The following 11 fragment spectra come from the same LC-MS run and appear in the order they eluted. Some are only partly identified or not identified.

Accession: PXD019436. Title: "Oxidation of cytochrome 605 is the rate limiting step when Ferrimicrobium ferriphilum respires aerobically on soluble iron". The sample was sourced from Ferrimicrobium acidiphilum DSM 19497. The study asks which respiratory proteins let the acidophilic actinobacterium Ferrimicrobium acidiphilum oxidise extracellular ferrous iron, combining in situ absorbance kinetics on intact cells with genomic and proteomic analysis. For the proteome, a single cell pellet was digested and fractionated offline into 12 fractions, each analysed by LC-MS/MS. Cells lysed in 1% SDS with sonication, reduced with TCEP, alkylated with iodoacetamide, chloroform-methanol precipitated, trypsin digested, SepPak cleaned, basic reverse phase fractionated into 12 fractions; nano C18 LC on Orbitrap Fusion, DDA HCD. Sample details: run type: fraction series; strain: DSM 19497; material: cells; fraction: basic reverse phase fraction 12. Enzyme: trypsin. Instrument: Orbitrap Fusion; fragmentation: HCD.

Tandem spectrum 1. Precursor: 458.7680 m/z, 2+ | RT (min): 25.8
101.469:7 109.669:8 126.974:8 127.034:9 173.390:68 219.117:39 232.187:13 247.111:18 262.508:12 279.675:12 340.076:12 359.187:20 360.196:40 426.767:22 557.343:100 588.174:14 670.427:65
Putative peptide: M[+15.9949]VLPLATR
Confidence in the match: 0.90
Lower-ranked matches: none
Mods: oxidation on M1
Cleavages seen: 2 of 7
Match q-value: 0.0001
Peak assignments:
219.12 → a2
247.11 → b2
360.20 → b3
426.77 → prec-CH4SO²⁺
557.34 → y5
670.43 → y6

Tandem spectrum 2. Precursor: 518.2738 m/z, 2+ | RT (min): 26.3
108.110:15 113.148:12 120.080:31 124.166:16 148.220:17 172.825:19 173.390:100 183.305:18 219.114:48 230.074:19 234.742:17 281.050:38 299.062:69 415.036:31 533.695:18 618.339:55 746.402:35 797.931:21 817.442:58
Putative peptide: FAAQVLC[+57.0215]AR
Confidence in the match: 0.90
Lower-ranked matches: none
Mods: carbamidomethylation on C7
Cleavages seen: 3 of 8
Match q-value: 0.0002
Peak assignments:
120.08 → Imm-F
219.11 → b2
618.34 → y5
746.40 → y6
817.44 → y7

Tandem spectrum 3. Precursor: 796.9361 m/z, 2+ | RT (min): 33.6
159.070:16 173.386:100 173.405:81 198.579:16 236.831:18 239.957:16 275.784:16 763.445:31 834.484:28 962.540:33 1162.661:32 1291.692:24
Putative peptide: TTVESIQAGVLYGVR
Confidence in the match: 0.90
Lower-ranked matches: none
Mods: none
Cleavages seen: 5 of 14
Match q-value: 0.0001
Peak assignments:
763.45 → y7
834.48 → y8
962.54 → y9
1162.66 → y11
1291.69 → y12

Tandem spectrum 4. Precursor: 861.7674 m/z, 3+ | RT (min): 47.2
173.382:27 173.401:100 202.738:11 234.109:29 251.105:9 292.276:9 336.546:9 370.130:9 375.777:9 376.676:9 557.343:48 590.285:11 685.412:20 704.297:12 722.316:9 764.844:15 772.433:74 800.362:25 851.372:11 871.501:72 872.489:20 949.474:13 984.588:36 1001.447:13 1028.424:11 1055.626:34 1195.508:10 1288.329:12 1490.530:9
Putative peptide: LTNLGYSEAYC[+57.0215]QQALVSQPTLAR
Confidence in the match: 0.90
Lower-ranked matches: none
Mods: carbamidomethylation on C11
Cleavages seen: 7 of 22
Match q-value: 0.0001
Peak assignments:
251.11 → internal YS
557.34 → y5
685.41 → y6
772.43 → y7
871.50 → y8
949.47 → b9
984.59 → y9
1055.63 → y10

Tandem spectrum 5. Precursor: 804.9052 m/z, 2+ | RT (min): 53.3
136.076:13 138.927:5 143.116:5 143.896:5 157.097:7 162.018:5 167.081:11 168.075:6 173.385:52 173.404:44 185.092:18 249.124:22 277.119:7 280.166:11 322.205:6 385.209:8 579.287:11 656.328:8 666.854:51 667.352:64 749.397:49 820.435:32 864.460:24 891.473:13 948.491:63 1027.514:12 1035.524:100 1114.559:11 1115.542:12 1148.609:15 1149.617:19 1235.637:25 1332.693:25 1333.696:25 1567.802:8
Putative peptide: EFPSLSGAAGLSYGPR
Confidence in the match: 0.99
Lower-ranked matches: none
Mods: none
Cleavages seen: 9 of 15
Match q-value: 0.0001
Peak assignments:
136.08 → Imm-Y
157.10 → internal PS-CO
167.08 → internal PS-H2O
185.09 → internal PS
249.12 → a2
277.12 → b2
385.21 → internal PSLS
579.29 → y5
666.85 → y14²⁺
667.35 → y14²⁺ 13C
749.40 → y7
820.44 → y8
891.47 → y9
948.49 → y10
1035.52 → y11
1148.61 → y12
1149.62 → y12 13C
1235.64 → y13
1332.69 → y14
1333.70 → y14 13C

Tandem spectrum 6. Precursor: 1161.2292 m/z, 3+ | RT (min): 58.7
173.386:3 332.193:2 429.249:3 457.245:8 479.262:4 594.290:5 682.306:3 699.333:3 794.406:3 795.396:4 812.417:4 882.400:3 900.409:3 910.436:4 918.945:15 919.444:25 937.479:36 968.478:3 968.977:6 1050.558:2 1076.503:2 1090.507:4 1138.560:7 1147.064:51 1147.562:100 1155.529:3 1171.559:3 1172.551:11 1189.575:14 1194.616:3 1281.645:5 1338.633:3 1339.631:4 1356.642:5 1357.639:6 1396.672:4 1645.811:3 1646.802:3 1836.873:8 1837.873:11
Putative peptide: ENDLLNLYDVPPYVPNTQDSGSIPFVDFANK
Confidence in the match: 0.90
Lower-ranked matches: none
Mods: none
Cleavages seen: 14 of 30
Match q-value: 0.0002
Peak assignments:
332.19 → y3
457.25 → internal VPPY
479.26 → y4
594.29 → y5
682.31 → b6-NH3
699.33 → b6
794.41 → b7-H2O
795.40 → b7-NH3
812.42 → b7
910.44 → y17-NH3²⁺
918.95 → y17²⁺
919.44 → y17²⁺ 13C
937.48 → y8
968.48 → y18²⁺
968.98 → y18²⁺ 13C
1050.56 → y9
1090.51 → b9
1147.06 → y21²⁺
1147.56 → y21²⁺ 13C
1171.56 → b10-H2O
1172.55 → b10-NH3
1189.58 → b10
1194.62 → y11
1281.65 → y12
1396.67 → y13
1645.81 → b14
1646.80 → b14 13C
1836.87 → y17
1837.87 → y17 13C

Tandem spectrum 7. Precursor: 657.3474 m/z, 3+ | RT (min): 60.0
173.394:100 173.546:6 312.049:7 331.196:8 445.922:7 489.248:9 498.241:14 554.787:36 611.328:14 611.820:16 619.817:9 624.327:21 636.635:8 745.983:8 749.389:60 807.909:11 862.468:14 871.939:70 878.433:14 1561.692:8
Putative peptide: VKEEDGISHLIPSSMLSK
Confidence in the match: 0.60
Lower-ranked matches: none
Peak assignments:
498.24 → b9²⁺
554.79 → b10²⁺
611.33 → b11²⁺
624.33 → y17³⁺
749.39 → y7
862.47 → y8
871.94 → y16²⁺

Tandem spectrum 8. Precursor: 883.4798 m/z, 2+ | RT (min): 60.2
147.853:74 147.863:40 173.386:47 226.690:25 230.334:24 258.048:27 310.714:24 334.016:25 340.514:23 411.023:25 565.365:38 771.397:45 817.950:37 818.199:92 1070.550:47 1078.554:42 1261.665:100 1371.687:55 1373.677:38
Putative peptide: LPIAGLMADLPAEELGR
Confidence in the match: 0.90
Lower-ranked matches: none
Mods: none
Cleavages seen: 4 of 16
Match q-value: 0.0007
Peak assignments:
565.37 → b6
771.40 → y7
1070.55 → y10
1371.69 → y13

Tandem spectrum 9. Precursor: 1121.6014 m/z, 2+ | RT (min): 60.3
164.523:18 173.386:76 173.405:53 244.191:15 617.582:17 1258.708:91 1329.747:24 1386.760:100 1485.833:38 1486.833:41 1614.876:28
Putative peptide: TNLGELEVGAPLNIEFDIIGK
Confidence in the match: 0.90
Lower-ranked matches: none
Mods: none
Cleavages seen: 5 of 20
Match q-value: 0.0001
Peak assignments:
1258.71 → y11
1329.75 → y12
1386.76 → y13
1485.83 → y14
1486.83 → y14 13C
1614.88 → y15

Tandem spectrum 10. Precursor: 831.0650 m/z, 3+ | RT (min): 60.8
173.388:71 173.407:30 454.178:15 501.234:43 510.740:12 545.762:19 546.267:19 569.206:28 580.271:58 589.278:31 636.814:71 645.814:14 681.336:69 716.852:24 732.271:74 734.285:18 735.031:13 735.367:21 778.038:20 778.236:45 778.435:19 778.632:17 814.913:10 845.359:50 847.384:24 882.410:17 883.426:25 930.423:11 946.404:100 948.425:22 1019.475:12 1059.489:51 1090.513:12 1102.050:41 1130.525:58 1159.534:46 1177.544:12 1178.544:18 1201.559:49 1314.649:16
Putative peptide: TGVEM[+15.9949]EALTAASIAALTIYDM[+15.9949]C[+57.0215]K
Confidence in the match: 0.99
Lower-ranked matches: none
Mods: oxidation on M5, oxidation on M21 and carbamidomethylation on C22
Cleavages seen: 12 of 22
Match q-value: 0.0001
Peak assignments:
454.18 → y3
569.21 → y4
732.27 → y5
845.36 → y6
847.38 → b8
882.41 → y7-CH4SO
930.42 → b9-H2O
946.40 → y7
1019.48 → b10
1059.49 → y8
1090.51 → b11
1130.53 → y9
1159.53 → b12-H2O
1177.54 → b12
1201.56 → y10
1314.65 → y11

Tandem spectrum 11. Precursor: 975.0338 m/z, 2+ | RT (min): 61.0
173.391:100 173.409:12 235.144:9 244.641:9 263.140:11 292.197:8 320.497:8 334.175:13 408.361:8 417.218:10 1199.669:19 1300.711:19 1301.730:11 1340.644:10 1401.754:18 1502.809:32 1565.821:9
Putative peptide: VYAITTTGEEELLQLLR
Confidence in the match: 0.90
Lower-ranked matches: none
Mods: none
Cleavages seen: 6 of 16
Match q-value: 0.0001
Peak assignments:
235.14 → a2
263.14 → b2
334.18 → b3
1199.67 → y10
1300.71 → y11
1401.75 → y12
1502.81 → y13